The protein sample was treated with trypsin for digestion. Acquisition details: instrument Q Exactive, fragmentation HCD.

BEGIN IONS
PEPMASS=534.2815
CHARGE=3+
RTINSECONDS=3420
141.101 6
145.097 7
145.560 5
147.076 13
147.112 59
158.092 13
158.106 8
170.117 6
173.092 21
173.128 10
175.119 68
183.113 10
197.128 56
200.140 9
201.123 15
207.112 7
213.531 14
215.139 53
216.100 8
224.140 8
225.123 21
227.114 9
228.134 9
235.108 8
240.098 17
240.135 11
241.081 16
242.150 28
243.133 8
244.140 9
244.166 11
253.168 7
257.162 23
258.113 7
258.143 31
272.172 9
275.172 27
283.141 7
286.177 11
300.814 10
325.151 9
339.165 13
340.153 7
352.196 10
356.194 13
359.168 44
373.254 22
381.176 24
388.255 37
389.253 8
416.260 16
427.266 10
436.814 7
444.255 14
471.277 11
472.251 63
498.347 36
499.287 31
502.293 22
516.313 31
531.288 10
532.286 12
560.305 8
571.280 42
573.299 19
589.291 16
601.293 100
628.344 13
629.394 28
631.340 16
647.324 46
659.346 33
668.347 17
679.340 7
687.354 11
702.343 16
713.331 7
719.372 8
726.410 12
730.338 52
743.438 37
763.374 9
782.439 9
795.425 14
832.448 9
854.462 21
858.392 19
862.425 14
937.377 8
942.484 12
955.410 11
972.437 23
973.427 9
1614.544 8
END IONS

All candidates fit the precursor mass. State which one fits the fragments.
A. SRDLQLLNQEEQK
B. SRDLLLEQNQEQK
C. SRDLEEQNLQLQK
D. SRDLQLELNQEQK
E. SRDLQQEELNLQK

Option C.

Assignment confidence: secure
Labelled peaks:
147.112  y1
227.114  b2-NH3
244.140  b2
257.162  y2-H2O
258.143  y2-NH3
275.172  y2
356.194  int(QNL)
359.168  b3
388.255  y3
444.255  a4
472.251  b4
499.287  y4-NH3
516.313  y4
573.299  a5
601.293  b5
629.394  y5
702.343  a6
726.410  y6-NH3
730.338  b6
743.438  y6
854.462  y7-NH3
858.392  b7
955.410  b8-NH3
972.437  b8